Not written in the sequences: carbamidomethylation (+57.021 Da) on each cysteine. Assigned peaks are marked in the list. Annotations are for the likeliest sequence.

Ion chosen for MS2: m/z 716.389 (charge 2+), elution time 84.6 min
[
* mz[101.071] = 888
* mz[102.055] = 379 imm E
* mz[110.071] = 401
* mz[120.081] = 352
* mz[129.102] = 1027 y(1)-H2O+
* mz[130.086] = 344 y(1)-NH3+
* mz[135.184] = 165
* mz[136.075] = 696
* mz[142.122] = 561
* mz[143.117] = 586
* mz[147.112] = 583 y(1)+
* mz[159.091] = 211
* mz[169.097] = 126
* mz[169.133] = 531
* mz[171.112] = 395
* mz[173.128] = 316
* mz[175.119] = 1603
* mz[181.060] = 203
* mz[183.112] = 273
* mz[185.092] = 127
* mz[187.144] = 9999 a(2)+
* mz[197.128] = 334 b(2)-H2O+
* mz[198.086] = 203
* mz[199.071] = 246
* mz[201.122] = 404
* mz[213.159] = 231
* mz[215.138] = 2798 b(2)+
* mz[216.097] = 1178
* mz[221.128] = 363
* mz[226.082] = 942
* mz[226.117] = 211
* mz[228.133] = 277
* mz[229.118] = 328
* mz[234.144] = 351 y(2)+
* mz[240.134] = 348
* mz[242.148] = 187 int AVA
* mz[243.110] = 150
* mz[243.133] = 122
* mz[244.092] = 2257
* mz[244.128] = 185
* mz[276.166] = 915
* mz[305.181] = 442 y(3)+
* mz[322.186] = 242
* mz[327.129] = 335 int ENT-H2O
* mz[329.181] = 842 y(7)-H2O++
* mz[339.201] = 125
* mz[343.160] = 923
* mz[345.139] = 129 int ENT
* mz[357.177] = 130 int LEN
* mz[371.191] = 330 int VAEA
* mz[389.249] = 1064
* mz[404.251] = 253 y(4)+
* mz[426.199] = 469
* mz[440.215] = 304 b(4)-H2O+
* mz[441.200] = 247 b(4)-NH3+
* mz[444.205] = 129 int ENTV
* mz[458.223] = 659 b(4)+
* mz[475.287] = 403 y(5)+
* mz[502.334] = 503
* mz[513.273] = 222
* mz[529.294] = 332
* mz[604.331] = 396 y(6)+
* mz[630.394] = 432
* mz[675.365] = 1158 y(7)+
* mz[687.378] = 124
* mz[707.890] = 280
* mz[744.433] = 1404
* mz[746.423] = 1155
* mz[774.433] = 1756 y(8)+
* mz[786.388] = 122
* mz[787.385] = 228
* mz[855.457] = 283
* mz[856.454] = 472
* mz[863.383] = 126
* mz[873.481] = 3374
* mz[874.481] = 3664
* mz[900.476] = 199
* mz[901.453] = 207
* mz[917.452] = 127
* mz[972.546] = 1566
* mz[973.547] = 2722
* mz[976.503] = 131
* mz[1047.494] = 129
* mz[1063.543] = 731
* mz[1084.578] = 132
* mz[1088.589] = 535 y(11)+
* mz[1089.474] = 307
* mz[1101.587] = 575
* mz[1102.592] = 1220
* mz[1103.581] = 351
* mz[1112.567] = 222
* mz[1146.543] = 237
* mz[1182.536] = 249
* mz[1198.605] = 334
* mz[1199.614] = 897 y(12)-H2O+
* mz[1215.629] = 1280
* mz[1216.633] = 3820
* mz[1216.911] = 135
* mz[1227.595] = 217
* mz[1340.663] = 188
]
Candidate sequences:
#1 TLENTVVAEAVASK [99%]
Chemical formula: C61H106N16O23
Calculated monoisotopic mass: 1430.7617 Da
Bond coverage: 11 of 13
Species: Mus musculus

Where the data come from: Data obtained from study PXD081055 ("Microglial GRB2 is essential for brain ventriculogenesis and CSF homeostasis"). The sample under study is from Mus musculus. Sample conditions: material: whole brain; genotype: wild type (Grb2 fl/fl control). The digestion used trypsin. Fragmentation: HCD; instrument: Q Exactive Plus.